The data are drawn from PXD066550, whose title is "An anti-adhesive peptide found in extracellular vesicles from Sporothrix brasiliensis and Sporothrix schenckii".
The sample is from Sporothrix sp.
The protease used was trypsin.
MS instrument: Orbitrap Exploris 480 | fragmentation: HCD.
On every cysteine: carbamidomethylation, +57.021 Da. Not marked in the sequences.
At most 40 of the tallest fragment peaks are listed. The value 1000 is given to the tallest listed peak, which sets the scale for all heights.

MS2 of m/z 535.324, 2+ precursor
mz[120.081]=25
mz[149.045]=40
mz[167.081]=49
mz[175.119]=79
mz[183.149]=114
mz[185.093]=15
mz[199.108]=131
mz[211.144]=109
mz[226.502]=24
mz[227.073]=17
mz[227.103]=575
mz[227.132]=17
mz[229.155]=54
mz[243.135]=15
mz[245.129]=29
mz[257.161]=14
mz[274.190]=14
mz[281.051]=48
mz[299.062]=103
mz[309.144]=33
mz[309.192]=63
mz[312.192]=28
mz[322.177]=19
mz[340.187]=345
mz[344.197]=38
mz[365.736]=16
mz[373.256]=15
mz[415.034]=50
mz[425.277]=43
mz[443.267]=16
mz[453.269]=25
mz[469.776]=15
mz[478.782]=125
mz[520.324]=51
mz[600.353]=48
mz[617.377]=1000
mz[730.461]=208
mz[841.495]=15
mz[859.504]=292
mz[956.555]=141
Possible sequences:
- LPEIPFVVR, confident
Formula: C52H84N12O12
Backbone bonds with an ion: 8 of 8
From protein: 60S ribosomal protein L28 (RPL28, A0ABP0DL30)
Protein positions: 118-126
Ions assigned: Imm-F (120.081) | y1 (175.119) | a2 (183.149) | internal-PE-CO (199.108) | b2 (211.144) | internal-PE (227.103) | internal-EI (243.135) | internal-PF (245.129) | y2-NH3 (257.161) | y2 (274.190) | y5^2+ (309.192) | a3 (312.192) | b3-H2O (322.177) | b3 (340.187) | internal-PFV (344.197) | y6^2+ (365.736) | y3 (373.256) | a4 (425.277) | internal-PFVV (443.267) | b4 (453.269) | y8-H2O^2+ (469.776) | y8^2+ (478.782) | y4 (520.324) | y5-NH3 (600.353) | y5 (617.377) | y6 (730.461) | y7-H2O (841.495) | y7 (859.504) | y8 (956.555)